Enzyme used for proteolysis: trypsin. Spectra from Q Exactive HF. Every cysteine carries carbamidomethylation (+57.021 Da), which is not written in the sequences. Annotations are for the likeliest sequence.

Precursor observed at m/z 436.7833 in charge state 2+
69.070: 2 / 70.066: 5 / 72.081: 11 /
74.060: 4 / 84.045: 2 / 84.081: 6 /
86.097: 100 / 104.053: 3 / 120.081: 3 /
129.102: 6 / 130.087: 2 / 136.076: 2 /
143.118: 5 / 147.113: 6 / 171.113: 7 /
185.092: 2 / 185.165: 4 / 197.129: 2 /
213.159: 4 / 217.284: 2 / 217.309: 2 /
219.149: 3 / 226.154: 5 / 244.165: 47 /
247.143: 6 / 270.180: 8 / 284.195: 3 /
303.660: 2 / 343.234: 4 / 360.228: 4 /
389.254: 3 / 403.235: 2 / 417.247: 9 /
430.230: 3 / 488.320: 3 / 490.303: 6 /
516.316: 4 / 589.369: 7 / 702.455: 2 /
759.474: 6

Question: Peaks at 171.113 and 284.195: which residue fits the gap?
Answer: Spacing 113.082 -> leucine or isoleucine (L/I), residue mass 113.084.

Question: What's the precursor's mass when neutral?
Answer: Using (m/z − 1.00728) × 2, the mass is 871.552 Da.

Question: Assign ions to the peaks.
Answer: y1 (147.113), y2 (244.165), y3 (343.234), y4 (490.303), y5 (589.369), y6 (702.455), y7 (759.474), b2 (171.113), b3 (284.195), y1-H2O (129.102), y1-NH3 (130.087), y2-H2O (226.154), a2 (143.118), internal IV-CO (185.165), internal VP (197.129), internal IV (213.159), internal VF-CO (219.149), internal VF (247.143), internal GIV (270.180), internal IVF (360.228), internal GIVF (417.247), Imm-P (70.066), Imm-V (72.081), Imm-K-NH3 (84.081), Imm-L/I (86.097), Imm-F (120.081)

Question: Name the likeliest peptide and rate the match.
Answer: {"LGIVFVPK": "confident"}

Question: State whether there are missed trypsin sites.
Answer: Zero.

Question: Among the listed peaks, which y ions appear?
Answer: y1, y2, y3, y4, y5, y6 and y7.

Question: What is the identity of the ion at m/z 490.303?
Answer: The ion y4 gives the peak at m/z 490.303; it corresponds to the last 4 residues (FVPK), charge 1+.

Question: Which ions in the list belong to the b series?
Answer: b2 and b3.